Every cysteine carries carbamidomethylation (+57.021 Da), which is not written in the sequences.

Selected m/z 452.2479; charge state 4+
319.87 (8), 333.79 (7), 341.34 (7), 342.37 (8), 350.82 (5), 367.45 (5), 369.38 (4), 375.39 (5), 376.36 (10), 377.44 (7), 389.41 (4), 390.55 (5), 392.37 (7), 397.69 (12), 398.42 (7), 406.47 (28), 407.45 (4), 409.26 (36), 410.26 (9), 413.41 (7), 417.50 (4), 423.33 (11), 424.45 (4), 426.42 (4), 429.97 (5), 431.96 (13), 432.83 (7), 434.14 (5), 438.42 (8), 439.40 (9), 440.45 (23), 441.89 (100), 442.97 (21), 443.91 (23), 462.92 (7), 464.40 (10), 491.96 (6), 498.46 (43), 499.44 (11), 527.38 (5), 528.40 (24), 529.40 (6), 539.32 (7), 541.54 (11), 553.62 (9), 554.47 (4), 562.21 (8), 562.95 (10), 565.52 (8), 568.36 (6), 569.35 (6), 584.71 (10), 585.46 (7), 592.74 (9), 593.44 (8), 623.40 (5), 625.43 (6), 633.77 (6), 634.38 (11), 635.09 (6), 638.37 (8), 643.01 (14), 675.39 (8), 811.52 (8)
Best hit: ALRDINQIMQTLPHR
Estimated probability: 99%
Formula: C77H132N26O22S | Calculated mass: 1804.9730 Da | Share of listed intensity explained: 43% | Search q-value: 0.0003 | From protein: 3-hydroxyacyl-[acyl-carrier-protein] dehydratase (CHLRE_03g208050v5, A0A2K3DYV4) | Location: 53-67
Annotation: 409.26: y3; 623.40: y5; 376.36: y6++; 441.89: y7++; 498.46: y8++; 562.21: y9++; 341.34: b3; 406.47: b7++; 528.40: b9++; 592.74: b10++; 643.01: b11++; 811.52: b7 or y13++; 410.26: y3 13C

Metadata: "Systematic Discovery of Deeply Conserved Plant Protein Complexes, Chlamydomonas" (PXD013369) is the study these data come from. The sample was taken from Chlamydomonas reinhardtii. Digested with trypsin. Fragment masses are of low resolution, good to about 0.5 m/z.